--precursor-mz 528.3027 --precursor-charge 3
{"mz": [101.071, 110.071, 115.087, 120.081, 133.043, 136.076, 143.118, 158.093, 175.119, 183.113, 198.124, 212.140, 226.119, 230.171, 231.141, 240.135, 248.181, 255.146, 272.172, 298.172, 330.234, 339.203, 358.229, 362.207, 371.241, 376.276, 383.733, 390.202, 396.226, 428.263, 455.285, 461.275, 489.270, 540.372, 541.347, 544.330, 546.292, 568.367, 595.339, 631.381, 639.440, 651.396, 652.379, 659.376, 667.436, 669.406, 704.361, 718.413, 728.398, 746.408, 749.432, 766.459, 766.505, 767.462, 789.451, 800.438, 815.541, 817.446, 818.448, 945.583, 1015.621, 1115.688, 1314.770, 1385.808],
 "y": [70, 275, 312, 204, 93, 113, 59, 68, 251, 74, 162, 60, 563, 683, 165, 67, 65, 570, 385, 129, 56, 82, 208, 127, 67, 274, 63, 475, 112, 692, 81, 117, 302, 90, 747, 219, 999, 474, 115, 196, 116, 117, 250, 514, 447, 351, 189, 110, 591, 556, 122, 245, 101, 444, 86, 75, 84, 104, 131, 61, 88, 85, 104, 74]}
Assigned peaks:
y1	175.119
y2	272.172
y3	371.241
y4	428.263
y5	541.347
y6	669.406
y7	766.459
y7++	383.733
b1	390.202
b2	489.270
b3	546.292
b4	659.376
b5	746.408
b6	817.446
y1-NH3	158.093
y2-NH3	255.146
y6-NH3	652.379
y7-NH3	749.432
b5-H2O	728.398
a1	362.207
a2	461.275
a4	631.381
a5	718.413
a6	789.451
int PQ-CO	198.124
int PQ	226.119
int PQL	339.203
int PQLG	396.226
imm. Q	101.071
imm. C(cam)	133.043
cleaved tag	230.171
Putative peptide: (tmt)-C(cam)VGLSAPQLGVPR (near certain)
PTMs: a TMT 6/10/11-plex tag on the N-terminus and carbamidomethylation on C1 | Formula: C66[13C]4H120N19[15N]O19S | Calculated mass: 1581.8864 Da | Share of listed intensity explained: 65% | Cleavages seen: 12 of 12 | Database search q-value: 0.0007 | Taxon: Homo sapiens

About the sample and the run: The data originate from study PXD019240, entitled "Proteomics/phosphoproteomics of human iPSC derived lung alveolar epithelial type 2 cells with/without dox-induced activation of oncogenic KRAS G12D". Organism: Homo sapiens. The digest was prepared with trypsin. The data come from Q Exactive HF-X. Processing: isotope clusters collapsed and converted to charge 1; other peaks left as measured.